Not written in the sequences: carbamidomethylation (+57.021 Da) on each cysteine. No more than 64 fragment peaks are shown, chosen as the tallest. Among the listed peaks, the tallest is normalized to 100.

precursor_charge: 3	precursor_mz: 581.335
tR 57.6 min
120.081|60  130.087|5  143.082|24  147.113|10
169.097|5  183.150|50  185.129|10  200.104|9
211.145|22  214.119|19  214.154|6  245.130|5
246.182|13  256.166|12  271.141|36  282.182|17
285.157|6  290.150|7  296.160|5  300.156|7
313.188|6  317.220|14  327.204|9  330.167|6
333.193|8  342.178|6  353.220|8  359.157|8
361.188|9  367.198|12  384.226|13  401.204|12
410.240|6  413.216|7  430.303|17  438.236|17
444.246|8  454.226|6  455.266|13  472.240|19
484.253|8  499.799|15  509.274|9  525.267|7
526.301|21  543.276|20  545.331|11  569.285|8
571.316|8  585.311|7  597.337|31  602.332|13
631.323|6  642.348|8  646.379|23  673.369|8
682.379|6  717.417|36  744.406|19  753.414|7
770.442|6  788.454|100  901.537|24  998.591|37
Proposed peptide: AAQIAAAFPIAATDLAVK 99%
Elemental formula: C80H132N20O23 | Calculated monoisotopic mass: 1740.9774 Da | Backbone bonds with an ion: 16 of 17 | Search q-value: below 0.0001 | Source protein: 60S ribosomal protein L13 (FUG_LOCUS832, A0A2H3FQL3) | Position in protein: 148-165 | Organism: Gibberella zeae
Fragment assignments: immonium F 120.081, y1-17 130.087, b2 143.082, y1 147.113, int(PI-28) 183.150, int(IA) 185.129, int(AQ) 200.104, int(PI) 211.145, int(AAA) 214.119, int(FP) 245.130, y2 246.182, int(IAA) 256.166, b3 271.141, int(PIA) 282.182, int(AAF) 290.150, int(DLA) 300.156, int(AQI) 313.188, y3 317.220, int(IAAA) 327.204, int(TDL) 330.167, int(PIAA) 353.220, int(AATD) 359.157, int(AAAF) 361.188, b4-17 367.198, b4 384.226, int(ATDL) 401.204, y4 430.303, b5-17 438.236, b5 455.266, y10^2+ 499.799, b6-17 509.274, b6 526.301, y5 545.331, b7 597.337, y6 646.379, y7 717.417, b8 744.406, y8-18 770.442, y8 788.454, y9 901.537, y10 998.591

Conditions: Derived from Fusarium graminearum. Protease for the digest: trypsin. Instrument for these spectra: Q Exactive.